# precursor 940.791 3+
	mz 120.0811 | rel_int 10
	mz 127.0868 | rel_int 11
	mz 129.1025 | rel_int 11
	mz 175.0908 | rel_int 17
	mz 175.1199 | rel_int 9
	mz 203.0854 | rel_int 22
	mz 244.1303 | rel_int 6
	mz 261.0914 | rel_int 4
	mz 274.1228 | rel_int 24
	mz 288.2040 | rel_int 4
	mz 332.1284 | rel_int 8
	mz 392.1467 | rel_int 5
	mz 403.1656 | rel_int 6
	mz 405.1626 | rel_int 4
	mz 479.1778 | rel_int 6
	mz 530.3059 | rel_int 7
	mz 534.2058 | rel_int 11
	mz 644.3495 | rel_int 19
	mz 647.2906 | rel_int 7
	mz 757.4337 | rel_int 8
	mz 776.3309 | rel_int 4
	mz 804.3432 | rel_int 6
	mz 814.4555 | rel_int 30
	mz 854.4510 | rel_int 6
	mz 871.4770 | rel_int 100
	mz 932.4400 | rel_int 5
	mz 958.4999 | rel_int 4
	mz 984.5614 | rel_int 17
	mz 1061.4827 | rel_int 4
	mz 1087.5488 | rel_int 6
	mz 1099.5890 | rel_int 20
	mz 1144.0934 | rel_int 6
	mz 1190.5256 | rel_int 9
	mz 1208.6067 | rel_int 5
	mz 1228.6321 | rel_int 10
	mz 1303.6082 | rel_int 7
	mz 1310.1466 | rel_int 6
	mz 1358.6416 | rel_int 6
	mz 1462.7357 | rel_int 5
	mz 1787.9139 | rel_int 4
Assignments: 871.4770 y8, 814.4555 y7, 274.1228 b3, 203.0854 b2, 1099.5890 y10, 644.3495 y5, 175.0908 a2, 984.5614 y9, 534.2058 b5, 1228.6321 y11, 120.0811 F immonium, 175.1199 y1, 757.4337 y6, 332.1284 internal AME, 530.3059 y4, 647.2906 b6, 854.4510 y8-NH3, 1358.6416 b12, 1144.0934 y20 2+, 479.1778 internal SFED, 1087.5488 y19 2+, 392.1467 internal FED, 1462.7357 y13, 1208.6067 y21 2+, 288.2040 y2, 405.1626 b4, 776.3309 b7, 958.4999 y17 2+, 261.0914 internal ME
First choice: AMAMEIEEKPDISFEDIGGLNNQIR
Confidence: 99%
Next best: -
PTMs: none | Formula: C120H194N32O42S2 | Theoretical neutral mass: 2819.3470 Da | Explained intensity: 84% | Bonds covered: 18 of 24 | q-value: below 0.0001

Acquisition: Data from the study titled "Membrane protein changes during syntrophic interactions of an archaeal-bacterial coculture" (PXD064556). The study's record names Nitratidesulfovibrio vulgaris str. Hildenborough and Methanococcus maripaludis S2. Recorded for this sample: treatment: monoculture; material: whole cells; medium: CCMA medium, anaerobic, 37 °C; time: stationary phase. Enzyme: trypsin. The mass spectrometer used was Orbitrap Exploris 480, with HCD as the fragmentation method.